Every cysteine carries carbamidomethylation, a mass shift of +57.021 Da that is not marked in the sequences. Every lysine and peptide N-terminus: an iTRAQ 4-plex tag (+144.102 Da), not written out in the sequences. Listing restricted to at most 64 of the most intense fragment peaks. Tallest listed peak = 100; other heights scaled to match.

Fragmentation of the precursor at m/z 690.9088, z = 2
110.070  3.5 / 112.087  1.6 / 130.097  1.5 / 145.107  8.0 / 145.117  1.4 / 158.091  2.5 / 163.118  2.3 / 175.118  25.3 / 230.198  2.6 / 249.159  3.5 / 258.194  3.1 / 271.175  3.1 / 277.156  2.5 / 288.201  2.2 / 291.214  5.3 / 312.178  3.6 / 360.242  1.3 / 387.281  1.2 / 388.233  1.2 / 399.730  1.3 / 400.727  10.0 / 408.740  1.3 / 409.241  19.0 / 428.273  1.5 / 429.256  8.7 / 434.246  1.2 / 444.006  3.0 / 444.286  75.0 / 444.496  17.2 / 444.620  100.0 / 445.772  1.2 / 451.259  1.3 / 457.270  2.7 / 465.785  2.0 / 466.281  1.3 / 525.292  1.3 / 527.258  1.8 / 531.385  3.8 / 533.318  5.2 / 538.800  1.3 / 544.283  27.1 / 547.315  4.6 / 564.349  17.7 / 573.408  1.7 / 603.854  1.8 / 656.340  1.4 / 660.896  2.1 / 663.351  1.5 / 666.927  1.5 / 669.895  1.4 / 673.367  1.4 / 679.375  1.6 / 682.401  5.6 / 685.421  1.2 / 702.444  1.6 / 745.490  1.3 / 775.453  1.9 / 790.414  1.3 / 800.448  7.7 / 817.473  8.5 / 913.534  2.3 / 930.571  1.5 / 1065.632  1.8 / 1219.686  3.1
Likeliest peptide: KREDIYIR (very high)
Modified residues: only the fixed ones | Formula: C56[13C]6H105N17[15N]2O16 | Monoisotopic mass: 1379.8129 Da | Bonds covered: 6 of 7 | Protein: Dedicator of cytokinesis protein 5 (DOCK5, Q9H7D0) | Measured neutral mass: 1379.803 Da
Identified fragments: 112.09 -> imm. R-17, 145.11 -> cleaved tag, 158.09 -> y1-17, 175.12 -> y1, 271.18 -> y2-17, 288.20 -> y2, 400.73 -> b4-17^2+, 409.24 -> b4^2+, 451.26 -> y3, 457.27 -> b5-17^2+, 465.79 -> b5^2+, 466.28 -> b5^2+ M+1, 538.80 -> b6-17^2+, 547.32 -> b6^2+, 564.35 -> y4, 573.41 -> b2, 603.85 -> b7^2+, 679.38 -> y5, 682.40 -> precursor-17^2+, 685.42 -> b3-17, 702.44 -> b3, 790.41 -> y6-18, 800.45 -> b4-17, 817.47 -> b4, 913.53 -> b5-17, 930.57 -> b5

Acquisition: organism=Homo sapiens. Quantitative proteomics comparing a metastatic clone of the colorectal cancer cell line HCT116 with its non-metastatic parent clone. Samples were iTRAQ 4-plex labelled (metastatic: 116/117. Sample conditions: strain: HCT116; material: cells; health: colorectal cancer; itraq mix: metastatic clone (116, 117) vs non-metastatic parent clone (114, 115). The digestion used trypsin. Run on LTQ Orbitrap Velos.